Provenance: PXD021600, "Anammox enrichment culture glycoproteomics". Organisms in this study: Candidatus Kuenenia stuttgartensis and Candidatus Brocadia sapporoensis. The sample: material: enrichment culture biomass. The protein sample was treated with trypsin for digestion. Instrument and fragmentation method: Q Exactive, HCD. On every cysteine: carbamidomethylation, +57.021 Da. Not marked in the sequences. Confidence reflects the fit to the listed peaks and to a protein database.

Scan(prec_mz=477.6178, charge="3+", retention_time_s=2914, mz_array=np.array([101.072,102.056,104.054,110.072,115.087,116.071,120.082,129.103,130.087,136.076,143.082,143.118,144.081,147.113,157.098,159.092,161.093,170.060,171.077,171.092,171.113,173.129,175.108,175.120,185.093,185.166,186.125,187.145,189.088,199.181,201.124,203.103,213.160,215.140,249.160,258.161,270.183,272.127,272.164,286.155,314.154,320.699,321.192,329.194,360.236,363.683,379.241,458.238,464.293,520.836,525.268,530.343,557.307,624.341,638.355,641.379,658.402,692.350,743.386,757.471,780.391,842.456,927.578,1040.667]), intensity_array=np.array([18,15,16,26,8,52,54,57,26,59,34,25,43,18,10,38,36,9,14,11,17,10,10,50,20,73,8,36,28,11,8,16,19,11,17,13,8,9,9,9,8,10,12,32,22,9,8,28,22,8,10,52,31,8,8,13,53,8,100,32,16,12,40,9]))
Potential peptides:
  STTTIGLVQGLGKR [99%]
Mods: none
Calculated mass: 1429.8253 Da
Matched intensity: 29%
Cleavages seen: 8 of 13
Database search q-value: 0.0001
Protein match: Formate--tetrahydrofolate ligase (ftsH, Q1PUK7)
Residues: 81-94
Organism: Kuenenia stuttgartiensis
Observed mass: 1429.832 Da
Fragment matches: 658.402 y6 | 530.343 y5 | 175.120 y1 | 927.578 y9 | 161.093 a2 | 757.471 y7 | 189.088 b2 | 360.236 y3 | 464.293 y9^2 | 101.072 imm(Q) | 171.077 b2-H2O | 641.379 y6-NH3 | 321.192 y6-NH3^2 | 272.164 internal TIG | 272.127 b3-H2O | 1040.667 y10 | 270.183 internal GLV | 379.241 y7^2 | 520.836 y10^2
Probable second peptide in the scan: IVWVEGPR [z=2] - 213.160 b2 | 329.194 y3 | 458.238 y4 | 557.307 y5 | 743.386 y6 | 842.456 y7